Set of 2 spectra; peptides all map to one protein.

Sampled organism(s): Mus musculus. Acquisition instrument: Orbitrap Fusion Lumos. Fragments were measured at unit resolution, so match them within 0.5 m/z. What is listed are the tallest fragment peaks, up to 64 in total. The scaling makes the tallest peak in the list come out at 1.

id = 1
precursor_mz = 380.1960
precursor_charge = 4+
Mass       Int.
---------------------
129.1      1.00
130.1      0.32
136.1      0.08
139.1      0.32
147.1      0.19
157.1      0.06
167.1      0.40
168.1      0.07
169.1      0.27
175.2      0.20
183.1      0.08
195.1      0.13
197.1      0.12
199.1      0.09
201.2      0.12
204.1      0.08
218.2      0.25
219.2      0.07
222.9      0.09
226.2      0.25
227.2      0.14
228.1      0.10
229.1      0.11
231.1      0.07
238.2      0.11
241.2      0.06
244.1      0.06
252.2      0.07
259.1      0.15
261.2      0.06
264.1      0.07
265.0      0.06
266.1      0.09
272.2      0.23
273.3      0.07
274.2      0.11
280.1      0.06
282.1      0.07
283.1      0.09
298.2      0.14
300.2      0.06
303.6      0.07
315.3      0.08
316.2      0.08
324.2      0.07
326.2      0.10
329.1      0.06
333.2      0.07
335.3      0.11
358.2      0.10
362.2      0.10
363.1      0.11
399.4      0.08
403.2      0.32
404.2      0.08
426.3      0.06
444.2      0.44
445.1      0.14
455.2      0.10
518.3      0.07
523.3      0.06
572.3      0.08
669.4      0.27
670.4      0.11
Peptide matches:
* S(ph)PVEEVKPKPEAK, 0.99
Explained peaks: 129.1 (y1-H2O), 444.2 (y4), 167.1 (b2-H3PO4), 669.4 (y6), 218.2 (y2), 147.1 (y1), 445.1 (y4 isotope), 201.2 (y2-NH3), 670.4 (y6 isotope), 335.3 (y6++), 266.1 (b3-H3PO4), 572.3 (y5), 399.4 (y7++), 329.1 (y3-H2O), 426.3 (y4-H2O)

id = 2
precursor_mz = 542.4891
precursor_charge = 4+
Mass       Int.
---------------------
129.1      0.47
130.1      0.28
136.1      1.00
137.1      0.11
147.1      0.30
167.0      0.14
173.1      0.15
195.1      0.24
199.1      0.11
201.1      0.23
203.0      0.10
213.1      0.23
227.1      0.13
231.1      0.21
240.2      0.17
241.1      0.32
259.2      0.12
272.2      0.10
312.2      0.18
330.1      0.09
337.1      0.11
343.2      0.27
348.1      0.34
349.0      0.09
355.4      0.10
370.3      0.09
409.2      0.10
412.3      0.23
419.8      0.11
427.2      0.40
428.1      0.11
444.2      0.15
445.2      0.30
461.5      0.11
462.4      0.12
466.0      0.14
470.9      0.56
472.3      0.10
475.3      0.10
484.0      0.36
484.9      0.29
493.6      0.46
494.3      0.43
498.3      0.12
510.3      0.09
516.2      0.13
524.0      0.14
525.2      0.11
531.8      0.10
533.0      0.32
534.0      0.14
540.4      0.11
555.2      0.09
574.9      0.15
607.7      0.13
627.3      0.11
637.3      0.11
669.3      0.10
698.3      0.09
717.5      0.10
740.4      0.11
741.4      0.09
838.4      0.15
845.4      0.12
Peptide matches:
* EEAEEKEEEPEAEKS(ph)PVK, 0.99
Explained peaks: 129.1 (y1-H2O), 533.0 (y9++), 241.1 (b2-H2O), 147.1 (y1), 343.2 (y3), 412.3 (y4-H3PO4), 231.1 (a2), 312.2 (b3-H2O), 838.4 (y7), 845.4 (b7), 259.2 (b2), 740.4 (y7-H3PO4), 540.4 (y5-H3PO4), 669.3 (y6-H3PO4), 510.3 (y4), 698.3 (b6-H2O), 330.1 (b3)

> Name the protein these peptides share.
Neurofilament medium polypeptide (Nefm, P08553).

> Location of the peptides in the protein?
EEAEEKEEEPEAEKSPVK (488-505), SPVEEVKPKPEAK (610-622).

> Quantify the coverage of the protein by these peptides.
The covered part amounts to 31 of 848 residues (4%).